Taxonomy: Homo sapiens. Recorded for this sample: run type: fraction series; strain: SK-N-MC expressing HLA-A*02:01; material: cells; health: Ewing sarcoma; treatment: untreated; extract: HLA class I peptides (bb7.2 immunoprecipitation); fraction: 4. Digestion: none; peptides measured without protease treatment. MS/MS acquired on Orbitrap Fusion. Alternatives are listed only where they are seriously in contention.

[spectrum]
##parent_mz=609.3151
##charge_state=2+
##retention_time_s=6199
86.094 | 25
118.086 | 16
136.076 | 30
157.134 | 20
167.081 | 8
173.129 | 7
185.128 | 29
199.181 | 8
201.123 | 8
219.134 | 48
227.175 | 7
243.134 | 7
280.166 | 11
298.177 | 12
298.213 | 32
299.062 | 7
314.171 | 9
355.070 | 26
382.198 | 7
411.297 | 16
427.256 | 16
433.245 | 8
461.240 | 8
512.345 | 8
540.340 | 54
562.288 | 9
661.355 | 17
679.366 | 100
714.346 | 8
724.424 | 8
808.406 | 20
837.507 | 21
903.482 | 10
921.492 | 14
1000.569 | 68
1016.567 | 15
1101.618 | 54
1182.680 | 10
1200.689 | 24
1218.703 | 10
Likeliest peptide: NLLYPEPWSV - tentative or SLPYPNNLNSV - doubtful
More than one sequence is compatible with the scan.
Observed mass: 1216.616 Da
Interpreted peaks, assuming the first: 86.094 (imm(L/I)), 118.086 (y1), 136.076 (imm(Y)), 714.346 (y6)
Probable co-eluting peptide: ALILEPSLYTV, 2+, precursor 609.85. Ions: 185.128 (b2), 219.134 (y2), 298.213 (b3), 382.198 (y3), 411.297 (b4), 540.340 (b5), 679.366 (y6), 724.424 (b7), 808.406 (y7), 837.507 (b8), 921.492 (y8), 1000.569 (b9), 1101.618 (b10)